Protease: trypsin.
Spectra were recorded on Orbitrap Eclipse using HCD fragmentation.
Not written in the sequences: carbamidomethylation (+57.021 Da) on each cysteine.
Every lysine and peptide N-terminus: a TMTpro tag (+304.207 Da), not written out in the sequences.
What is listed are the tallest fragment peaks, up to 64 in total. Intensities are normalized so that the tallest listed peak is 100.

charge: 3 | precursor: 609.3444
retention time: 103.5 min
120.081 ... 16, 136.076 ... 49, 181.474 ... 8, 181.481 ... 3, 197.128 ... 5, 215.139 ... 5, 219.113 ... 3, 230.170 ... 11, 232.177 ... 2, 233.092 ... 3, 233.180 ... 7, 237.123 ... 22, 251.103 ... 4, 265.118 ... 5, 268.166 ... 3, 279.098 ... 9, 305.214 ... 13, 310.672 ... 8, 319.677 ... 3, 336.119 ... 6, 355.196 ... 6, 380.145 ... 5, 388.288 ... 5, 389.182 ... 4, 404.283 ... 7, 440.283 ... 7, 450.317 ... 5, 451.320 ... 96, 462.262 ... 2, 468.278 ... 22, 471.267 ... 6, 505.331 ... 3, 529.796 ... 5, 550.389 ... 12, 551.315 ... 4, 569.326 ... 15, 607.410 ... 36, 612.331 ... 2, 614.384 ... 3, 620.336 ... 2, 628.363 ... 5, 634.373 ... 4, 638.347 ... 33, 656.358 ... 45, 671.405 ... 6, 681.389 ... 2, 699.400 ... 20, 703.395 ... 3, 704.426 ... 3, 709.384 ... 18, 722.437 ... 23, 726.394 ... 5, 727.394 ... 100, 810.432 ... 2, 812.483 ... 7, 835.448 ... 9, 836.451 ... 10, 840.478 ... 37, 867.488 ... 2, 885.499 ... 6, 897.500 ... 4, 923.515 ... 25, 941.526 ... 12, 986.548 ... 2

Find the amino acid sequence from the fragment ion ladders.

The precursor at m/z 609.3444, charge 3+, has a neutral mass of 1825.011 Da.

From a start of water plus a proton (19.018), the y ions read from the C-terminal end:
y1 451.320: +432.302 = K(+304.21)
y2 550.389: +99.069 = V
y3 607.410: +57.021 = G
y4 722.437: +115.027 = D
y5 885.499: +163.062 = Y
y6 986.548: +101.049 = T
From: last y ion; to: whole peptide (MH+); difference: 839.47 = a gap of unknown composition

b series from the N-terminal end, starting value H+ (1.007):
b1 468.278: +467.271 = Y with the terminal +304.21
b2 569.326: +101.048 = T
b3 656.358: +87.032 = S
b4 727.394: +71.036 = A
b5 840.478: +113.084 = L/I
b6 941.526: +101.048 = T

The matched peptide is YTSALTYDGVK, calculated mass 1825.012 Da. The masses do not tell L from I, so that choice is not read from the ladders.

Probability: 99%
Annotation: 136.08 (Imm-Y), 197.13 (internal LT-H2O), 215.14 (internal LT), 237.12 (internal TY-CO), 251.10 (internal YD-CO), 265.12 (internal TY), 279.10 (internal YD), 305.21 (tag ion), 336.12 (internal YDG), 380.15 (internal TYD), 440.28 (a1+), 451.32 (y1+), 468.28 (b1+), 550.39 (y2+), 551.32 (b2-H2O+), 569.33 (b2+), 607.41 (y3+), 628.36 (a3+), 638.35 (b3-H2O+), 656.36 (b3+), 699.40 (a4+), 704.43 (y4-H2O+), 709.38 (b4-H2O+), 722.44 (y4+), 727.39 (b4+), 812.48 (a5+), 840.48 (b5+), 867.49 (y5-H2O+), 885.50 (y5+), 923.52 (b6-H2O+), 941.53 (b6+), 986.55 (y6+)